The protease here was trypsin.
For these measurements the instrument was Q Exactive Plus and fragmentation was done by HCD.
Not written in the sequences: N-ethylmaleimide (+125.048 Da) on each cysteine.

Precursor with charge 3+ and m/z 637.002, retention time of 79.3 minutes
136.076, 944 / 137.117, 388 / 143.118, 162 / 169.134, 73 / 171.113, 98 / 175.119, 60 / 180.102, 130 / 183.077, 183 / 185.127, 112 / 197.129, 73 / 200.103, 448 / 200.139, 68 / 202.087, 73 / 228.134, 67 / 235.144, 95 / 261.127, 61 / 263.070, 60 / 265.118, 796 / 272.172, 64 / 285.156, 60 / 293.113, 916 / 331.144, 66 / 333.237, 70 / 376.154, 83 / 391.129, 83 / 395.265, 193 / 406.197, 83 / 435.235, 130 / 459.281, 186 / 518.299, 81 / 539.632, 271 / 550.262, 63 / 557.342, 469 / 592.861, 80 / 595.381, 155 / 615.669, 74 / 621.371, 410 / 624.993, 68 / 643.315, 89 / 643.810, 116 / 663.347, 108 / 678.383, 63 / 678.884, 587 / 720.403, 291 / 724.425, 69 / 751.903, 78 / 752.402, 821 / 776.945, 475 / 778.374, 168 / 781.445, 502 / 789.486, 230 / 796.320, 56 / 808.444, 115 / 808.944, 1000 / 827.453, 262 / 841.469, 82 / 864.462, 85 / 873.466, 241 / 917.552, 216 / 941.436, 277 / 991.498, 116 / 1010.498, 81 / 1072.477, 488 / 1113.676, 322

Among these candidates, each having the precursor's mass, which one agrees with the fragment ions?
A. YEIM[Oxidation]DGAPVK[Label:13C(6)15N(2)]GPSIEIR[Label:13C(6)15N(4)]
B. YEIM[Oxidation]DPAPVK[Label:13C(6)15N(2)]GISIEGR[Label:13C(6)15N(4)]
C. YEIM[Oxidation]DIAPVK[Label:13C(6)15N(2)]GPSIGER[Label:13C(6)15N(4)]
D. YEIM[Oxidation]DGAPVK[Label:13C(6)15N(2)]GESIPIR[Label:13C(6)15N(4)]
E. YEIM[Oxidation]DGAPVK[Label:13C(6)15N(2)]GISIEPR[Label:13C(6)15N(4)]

YEIM[Oxidation]DGAPVK[Label:13C(6)15N(2)]GESIPIR[Label:13C(6)15N(4)], option D. b and y ions matched to peaks: 16 for A, 8 for B, 8 for C, 18 for D and 16 for E.

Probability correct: 0.99
Peak labels:
| m/z | ion |
|---|---|
| 185.127 | y1+ |
| 395.265 | y3+ |
| 595.381 | y5+ |
| 724.425 | y6+ |
| 781.445 | y7+ |
| 917.552 | y8+ |
| 459.281 | y8++ |
| 1113.676 | y10+ |
| 557.342 | y10++ |
| 592.861 | y11++ |
| 621.371 | y12++ |
| 678.884 | y13++ |
| 752.402 | y14++ |
| 808.944 | y15++ |
| 539.632 | y15+++ |
| 873.466 | y16++ |
| 293.113 | b2+ |
| 406.197 | b3+ |
| 796.320 | b7+ |
| 720.403 | y14-CH4SO++ |
| 776.945 | y15-CH4SO++ |
| 841.469 | y16-CH4SO++ |
| 864.462 | y16-H2O++ |
| 265.118 | a2+ |
| 615.669 | precursor-CH4SO+++ |
| 169.134 | internal PV-CO |
| 197.129 | internal PV |
| 261.127 | internal IM[Oxidation] |
| 263.070 | internal M[Oxidation]D |
| 333.237 | internal PVK[Label:13C(6)15N(2)] |
| 376.154 | internal IM[Oxidation]D |
| 391.129 | internal M[Oxidation]DGA |
| 136.076 | imm. Y |